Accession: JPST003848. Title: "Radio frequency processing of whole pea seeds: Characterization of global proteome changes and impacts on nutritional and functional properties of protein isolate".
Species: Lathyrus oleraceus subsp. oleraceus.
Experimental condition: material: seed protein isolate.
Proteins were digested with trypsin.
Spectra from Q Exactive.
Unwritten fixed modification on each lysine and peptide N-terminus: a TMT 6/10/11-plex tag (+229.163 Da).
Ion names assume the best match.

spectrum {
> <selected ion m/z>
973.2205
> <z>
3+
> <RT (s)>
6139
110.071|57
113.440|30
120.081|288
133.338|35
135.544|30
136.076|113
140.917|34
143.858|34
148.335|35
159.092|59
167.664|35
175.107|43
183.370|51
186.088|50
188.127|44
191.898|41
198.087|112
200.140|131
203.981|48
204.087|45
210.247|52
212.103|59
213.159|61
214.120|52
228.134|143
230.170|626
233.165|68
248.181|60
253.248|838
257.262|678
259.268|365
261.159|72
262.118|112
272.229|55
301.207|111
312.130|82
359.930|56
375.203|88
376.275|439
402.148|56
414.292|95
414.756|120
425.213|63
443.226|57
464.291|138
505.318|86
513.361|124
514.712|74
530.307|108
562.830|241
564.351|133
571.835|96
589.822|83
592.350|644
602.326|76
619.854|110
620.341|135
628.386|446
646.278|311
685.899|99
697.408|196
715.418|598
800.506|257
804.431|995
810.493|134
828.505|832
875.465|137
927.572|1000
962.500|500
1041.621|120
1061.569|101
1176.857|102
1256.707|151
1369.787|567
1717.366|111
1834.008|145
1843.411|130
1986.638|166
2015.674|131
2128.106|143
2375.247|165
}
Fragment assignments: 376.275 y(1) +K | 505.318 y(2) +E | 592.350 y(3) +S | 804.431 y(5) +PD | 875.465 y(6) +A | 962.500 y(7) +S | 1061.569 y(8) +V | 301.207 b(1) +A | 414.292 b(2) +L | 513.361 b(3) +V | 628.386 b(4) +D | 715.418 b(5) +S | 828.505 b(6) +L | 927.572 b(7) +V | 1041.621 b(8) +N | 1256.707 b(10) +TN | 1369.787 b(11) +L | 697.408 b(5)-H2O | 810.493 b(6)-H2O | 800.506 a(6) | 200.140 int NL-CO | 213.159 int LV | 214.120 int VN | 228.134 int NL | 233.165 int LF-CO | 261.159 int LF | 262.118 int FN | 375.203 int NLF | 443.226 int NTNL | 120.081 F immonium | 230.170 cleaved tag
Likeliest peptide: ALVDSLVNTNLFNILVSAPDSEK
Confidence: near certain
Could also be: none close
Modifications: only the fixed ones | Formula: C125[13C]8H219N29[15N]2O41 | Theoretical neutral mass: 2916.6214 Da | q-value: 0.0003 | Protein's organism: Pisum sativum | Measured neutral mass: 2916.640 Da | Residues whose order the peaks leave open: T9-N10, F12-L15, P19-D20